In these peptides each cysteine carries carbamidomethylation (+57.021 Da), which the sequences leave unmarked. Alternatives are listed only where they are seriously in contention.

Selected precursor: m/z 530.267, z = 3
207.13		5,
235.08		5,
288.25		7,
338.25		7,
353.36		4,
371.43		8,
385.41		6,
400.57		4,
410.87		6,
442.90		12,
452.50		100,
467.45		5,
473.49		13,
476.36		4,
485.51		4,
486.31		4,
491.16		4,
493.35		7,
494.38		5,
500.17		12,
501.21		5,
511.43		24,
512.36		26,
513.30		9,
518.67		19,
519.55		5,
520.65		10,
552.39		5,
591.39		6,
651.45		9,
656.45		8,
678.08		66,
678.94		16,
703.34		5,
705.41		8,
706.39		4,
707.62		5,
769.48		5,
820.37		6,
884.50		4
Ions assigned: 288.25 (y2); 410.87 (b7^2); 442.90 (y8^2); 467.45 (b8^2); 552.39 (y5-NH3); 651.45 (b12^2); 656.45 (y6); 705.41 (b6); 706.39 (b6 isotope); 769.48 (y7); 820.37 (b7); 884.50 (y8)
Peptide call: LESM[Oxidation]EVDLSPSPIR (90%)
PTMs: oxidation on M4; Share of listed intensity explained: 17%; Cleavages seen: 4 of 13; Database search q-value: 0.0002; From protein: Probable E3 SUMO-protein ligase RNF212 (RNF212, Q495C1); Location: 156-169; Taxon: Homo sapiens; Precursor neutral mass: 1587.779 Da

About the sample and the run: Organism(s): Homo sapiens. The sample: material: carotid atherosclerotic plaque tissue; clinical group: carotid atherosclerosis; method: SDS-PAGE in-gel tryptic digest, label-free LC-MS/MS; fraction: gel band 9. Cleaved with trypsin. Peptides were fragmented with CID. Fragment tolerance: 0.5 m/z.